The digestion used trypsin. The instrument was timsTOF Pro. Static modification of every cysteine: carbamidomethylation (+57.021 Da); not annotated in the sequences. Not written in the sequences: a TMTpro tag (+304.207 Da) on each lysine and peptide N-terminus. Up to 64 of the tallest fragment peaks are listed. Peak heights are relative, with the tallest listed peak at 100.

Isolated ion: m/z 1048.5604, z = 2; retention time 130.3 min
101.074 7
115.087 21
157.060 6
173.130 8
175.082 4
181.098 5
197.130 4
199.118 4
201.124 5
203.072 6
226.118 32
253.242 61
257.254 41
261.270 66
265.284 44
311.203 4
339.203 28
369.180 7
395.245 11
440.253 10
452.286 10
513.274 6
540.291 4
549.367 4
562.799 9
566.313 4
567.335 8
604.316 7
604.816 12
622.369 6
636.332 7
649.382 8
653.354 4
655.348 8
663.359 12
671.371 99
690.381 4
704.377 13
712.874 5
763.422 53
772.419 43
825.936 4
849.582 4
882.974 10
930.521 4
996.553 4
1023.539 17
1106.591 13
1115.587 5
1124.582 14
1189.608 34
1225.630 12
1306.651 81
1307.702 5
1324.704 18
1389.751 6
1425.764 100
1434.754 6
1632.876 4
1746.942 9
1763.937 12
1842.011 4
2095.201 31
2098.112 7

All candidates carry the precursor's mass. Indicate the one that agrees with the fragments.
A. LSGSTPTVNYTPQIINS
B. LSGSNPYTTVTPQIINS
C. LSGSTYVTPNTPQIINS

B

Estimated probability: 0.98
Explained peaks: PQI internal = 339.20 | PQII internal = 452.29 | b4 = 649.38 | y6-H2O = 653.35 | y6 = 671.37 | b5 = 763.42 | y7 = 772.42 | b7 = 1023.54 | b8-H2O = 1106.59 | b8 = 1124.58 | b9 = 1225.63 | b10 = 1324.70 | b11 = 1425.76 | b13-H2O = 1632.88 | b14-NH3 = 1746.94 | b14 = 1763.94